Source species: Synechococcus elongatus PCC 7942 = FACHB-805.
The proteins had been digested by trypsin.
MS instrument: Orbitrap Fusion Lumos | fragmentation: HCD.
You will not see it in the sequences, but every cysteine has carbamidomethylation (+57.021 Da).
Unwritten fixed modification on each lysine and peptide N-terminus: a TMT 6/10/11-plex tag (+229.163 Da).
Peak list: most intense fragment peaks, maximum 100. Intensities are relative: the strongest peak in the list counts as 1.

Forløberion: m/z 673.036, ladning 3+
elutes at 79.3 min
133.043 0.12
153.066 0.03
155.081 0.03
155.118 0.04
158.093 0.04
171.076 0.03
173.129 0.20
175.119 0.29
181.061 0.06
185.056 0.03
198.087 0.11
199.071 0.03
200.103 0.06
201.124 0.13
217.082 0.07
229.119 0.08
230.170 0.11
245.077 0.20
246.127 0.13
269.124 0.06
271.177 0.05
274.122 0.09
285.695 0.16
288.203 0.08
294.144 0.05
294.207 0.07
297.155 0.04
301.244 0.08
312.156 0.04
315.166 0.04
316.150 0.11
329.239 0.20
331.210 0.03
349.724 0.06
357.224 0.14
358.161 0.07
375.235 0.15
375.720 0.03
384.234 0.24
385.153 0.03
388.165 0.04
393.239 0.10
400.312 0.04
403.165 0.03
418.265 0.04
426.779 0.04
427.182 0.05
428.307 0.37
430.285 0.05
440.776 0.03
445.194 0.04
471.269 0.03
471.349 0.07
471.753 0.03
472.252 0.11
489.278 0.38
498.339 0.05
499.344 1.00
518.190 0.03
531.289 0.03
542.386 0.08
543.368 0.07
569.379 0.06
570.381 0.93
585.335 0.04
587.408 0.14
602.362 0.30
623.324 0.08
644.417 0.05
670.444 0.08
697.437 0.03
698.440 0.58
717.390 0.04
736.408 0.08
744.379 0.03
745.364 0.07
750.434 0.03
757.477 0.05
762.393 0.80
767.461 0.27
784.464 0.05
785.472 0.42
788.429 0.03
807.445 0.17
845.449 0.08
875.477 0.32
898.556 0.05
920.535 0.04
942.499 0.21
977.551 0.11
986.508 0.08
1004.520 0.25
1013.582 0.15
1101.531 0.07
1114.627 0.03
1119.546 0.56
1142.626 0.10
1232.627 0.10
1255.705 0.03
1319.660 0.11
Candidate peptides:
1) VVAAQSLDELCINSIR, 0.99
Mods: only the fixed ones; Molecular formula: C83[13C]4H150N23[15N]O28S; Bonds covered: 15 of 15; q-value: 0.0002; Stretches of unproven order: none
Ion assignments:
imm C(cam)	133.043
y_1-NH3	158.093
SL-CO internal	173.129
y_1	175.119
AQ internal	200.103
SL internal	201.124
DE-CO internal	217.082
LD internal	229.119
whole tag	230.170
DE internal	245.077
LC-CO internal	246.127
y_2-NH3	271.177
LC internal	274.122
y_2	288.203
INS-H2O internal	297.155
a_1	301.244
INS internal	315.166
SLD internal	316.150
b_1	329.239
y_3-H2O	357.224
LDE internal	358.161
y_3	375.235
ELC-H2O internal	385.153
CIN internal	388.165
a_2	400.312
ELC internal	403.165
b_2	428.307
SLDE internal	445.194
y_4-H2O	471.269
a_3	471.349
y_4-NH3	472.252
y_4	489.278
b_3	499.344
DELC internal	518.190
a_4	542.386
b_4	570.381
y_5-NH3	585.335
y_5	602.362
a_5	670.444
b_5	698.440
y_6-H2O	744.379
y_6-NH3	745.364
a_6	757.477
y_6	762.393
b_6-H2O	767.461
b_6	785.472
y_7	875.477
b_7	898.556
y_8-H2O	986.508
y_8	1004.520
b_8	1013.582
y_9-H2O	1101.531
a_9	1114.627
y_9	1119.546
b_9	1142.626
y_10	1232.627
b_10	1255.705
y_11	1319.660